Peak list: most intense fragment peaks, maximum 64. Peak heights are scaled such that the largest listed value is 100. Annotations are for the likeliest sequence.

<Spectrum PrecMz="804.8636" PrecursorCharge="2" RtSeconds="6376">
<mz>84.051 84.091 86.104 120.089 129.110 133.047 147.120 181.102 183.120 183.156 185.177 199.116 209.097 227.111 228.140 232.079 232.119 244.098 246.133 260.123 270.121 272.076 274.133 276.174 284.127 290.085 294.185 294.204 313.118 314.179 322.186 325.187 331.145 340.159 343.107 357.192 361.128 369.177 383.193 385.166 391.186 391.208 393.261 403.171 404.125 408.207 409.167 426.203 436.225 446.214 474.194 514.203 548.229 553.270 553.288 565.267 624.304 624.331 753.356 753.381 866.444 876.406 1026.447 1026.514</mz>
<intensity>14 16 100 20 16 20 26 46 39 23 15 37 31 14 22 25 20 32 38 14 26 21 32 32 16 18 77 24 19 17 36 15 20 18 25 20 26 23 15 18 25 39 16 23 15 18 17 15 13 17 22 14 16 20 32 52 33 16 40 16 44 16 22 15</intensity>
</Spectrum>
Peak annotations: y2 (294.185), y3 (393.261), y4 (553.288), y5 (624.304), y6 (753.356), y7 (866.444), y8 (1026.447), b2 (227.111), y2-H2O (276.174), b2-H2O (209.097), b3-H2O (322.186), b4-H2O (436.225), b5-H2O (565.267), a2 (199.116), IEA internal (314.179), PLN internal (325.187), AC[+57.0215]V internal (331.145), EC[+57.0215]I internal (403.171), NEC[+57.0215] internal (404.125), imm. C(cam) (133.047)
Top hit: EPLNEC[+57.0215]IEAC[+57.0215]VFK [99%]
Chemical formula: C69H109N17O23S2 | Matched intensity: 36% | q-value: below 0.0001 | Protein: Aconitate hydratase B (acnB, P56418) | Protein positions: 163-175 | Measured neutral mass: 1607.713 Da | Residues whose order the peaks leave open: E1-P2, L3-E5, F12-K13

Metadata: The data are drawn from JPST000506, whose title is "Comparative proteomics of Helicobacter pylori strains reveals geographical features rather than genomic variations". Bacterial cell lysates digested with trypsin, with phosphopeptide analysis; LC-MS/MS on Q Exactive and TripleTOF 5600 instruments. Experimental condition: organism: Helicobacter pylori. The digesting enzyme was trypsin.